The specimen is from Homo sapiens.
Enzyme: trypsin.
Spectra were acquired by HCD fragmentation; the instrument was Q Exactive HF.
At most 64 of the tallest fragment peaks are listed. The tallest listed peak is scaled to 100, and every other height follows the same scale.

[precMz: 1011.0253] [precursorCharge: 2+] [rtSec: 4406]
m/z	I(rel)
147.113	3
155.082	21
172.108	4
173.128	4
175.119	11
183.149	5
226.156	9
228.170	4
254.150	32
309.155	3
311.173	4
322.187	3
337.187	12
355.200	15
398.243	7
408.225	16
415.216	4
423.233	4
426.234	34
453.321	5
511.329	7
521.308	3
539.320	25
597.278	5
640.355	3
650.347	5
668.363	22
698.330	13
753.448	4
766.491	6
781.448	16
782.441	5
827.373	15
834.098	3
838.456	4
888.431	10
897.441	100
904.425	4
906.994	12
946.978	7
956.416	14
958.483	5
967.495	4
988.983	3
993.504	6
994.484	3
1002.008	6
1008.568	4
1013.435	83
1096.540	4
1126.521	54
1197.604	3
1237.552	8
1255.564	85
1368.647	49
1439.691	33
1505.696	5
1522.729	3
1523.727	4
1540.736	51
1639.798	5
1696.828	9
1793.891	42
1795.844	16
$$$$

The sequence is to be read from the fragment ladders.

The neutral mass calculated from the precursor m/z 1011.0253 and charge 2+ is 2020.036 Da.

y ladder, starting at 19.018 for water plus a proton, read from the C-terminus:
y1 175.119: +156.101 = R
y2 322.187: +147.068 = F
y3 423.233: +101.046 = T
y? 597.278: +174.045 = tentatively S + S
y? 698.330: +101.052 = T
y? 827.373: +129.043 = E
y? 956.416: +129.043 = E
y? 1013.435: +57.019 = G
y? 1126.521: +113.086 = L/I
y? 1255.564: +129.043 = E
y? 1368.647: +113.083 = L/I
y? 1439.691: +71.044 = A
y? 1540.736: +101.045 = T
y? 1639.798: +99.062 = V
y? 1696.828: +57.030 = G
y? 1793.891: +97.063 = P
Delta (MH+ - last y): 227.15 = perhaps A + R, or K + V (order unknown)

Here is the b series, read from the N-terminus and starting from a proton (1.007):
b2 228.170: +227.163 = perhaps K + V (order unknown)
b? 766.491: +538.321 = unidentified residues

That gives <gap 227.163>PGVTALELGEET<gap 174.045>TFR; these steps do not settle the rest. I and L are not distinguished.

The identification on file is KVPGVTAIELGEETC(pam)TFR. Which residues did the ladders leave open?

227.163 Da is KV, whose residues add up to 227.163.
174.045 Da is C(pam), whose residues add up to 174.046.
Its calculated mass is 2020.030 Da, and the precursor gives 2020.036.

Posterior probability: 0.90
Fragment annotation: y1+ +R at 175.119 | y2+ +F at 322.187 | y3+ +T at 423.233 | y4+ +C(pam) at 597.278 | y5+ +T at 698.330 | y6+ +E at 827.373 | y7+ +E at 956.416 | y8+ +G at 1013.435 | y9+ +L at 1126.521 | y10+ +E at 1255.564 | y11+ +I at 1368.647 | y12+ +A at 1439.691 | y13+ +T at 1540.736 | y14+ +V at 1639.798 | y15+ +G at 1696.828 | y16+ +P at 1793.891 | y16++ at 897.441 | y17++ +V at 946.978 | b2+ +KV at 228.170 | b8+ at 766.491 | y10-H2O+ at 1237.552 | y13-H2O+ at 1522.729 | y13-NH3+ at 1523.727 | y16-H2O++ at 888.431 | prec-H2O++ at 1002.008 | int PG at 155.082 | int VPG at 254.150 | int PGVT at 355.200 | int PGVTA at 426.234 | int PGVTAI at 539.320